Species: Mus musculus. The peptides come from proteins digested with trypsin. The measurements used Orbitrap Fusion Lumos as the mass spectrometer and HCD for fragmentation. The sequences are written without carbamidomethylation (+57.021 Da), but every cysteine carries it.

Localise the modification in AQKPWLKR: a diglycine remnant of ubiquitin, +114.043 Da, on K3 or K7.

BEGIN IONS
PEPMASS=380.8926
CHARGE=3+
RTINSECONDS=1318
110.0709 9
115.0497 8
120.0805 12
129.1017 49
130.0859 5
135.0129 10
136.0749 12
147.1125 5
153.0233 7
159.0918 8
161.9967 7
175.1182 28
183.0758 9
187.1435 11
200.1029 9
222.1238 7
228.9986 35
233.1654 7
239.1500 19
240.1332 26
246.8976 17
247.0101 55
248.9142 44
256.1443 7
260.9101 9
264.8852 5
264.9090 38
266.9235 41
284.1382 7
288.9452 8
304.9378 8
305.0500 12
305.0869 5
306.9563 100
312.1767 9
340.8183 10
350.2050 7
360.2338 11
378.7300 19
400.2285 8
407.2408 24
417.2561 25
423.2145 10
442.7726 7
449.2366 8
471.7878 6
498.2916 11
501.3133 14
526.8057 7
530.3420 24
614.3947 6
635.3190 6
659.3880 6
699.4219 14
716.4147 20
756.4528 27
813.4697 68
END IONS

Fits K7, not K3: y5++ at 407.2408, y2 at 417.2561 and y5 at 813.4697. The modification is placed on K7, which gives AQKPWLK[GG]R.

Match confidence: confident, 99%
Ions assigned: {"W immonium": 159.0918, "y1": 175.1182, "b2-NH3": 183.0758, "b2": 200.1029, "y4-NH3++": 350.2050, "y2-NH3": 400.2285, "y5++": 407.2408, "y2": 417.2561, "y7-NH3++": 526.8057, "y3": 530.3420, "y4": 716.4147, "y5": 813.4697}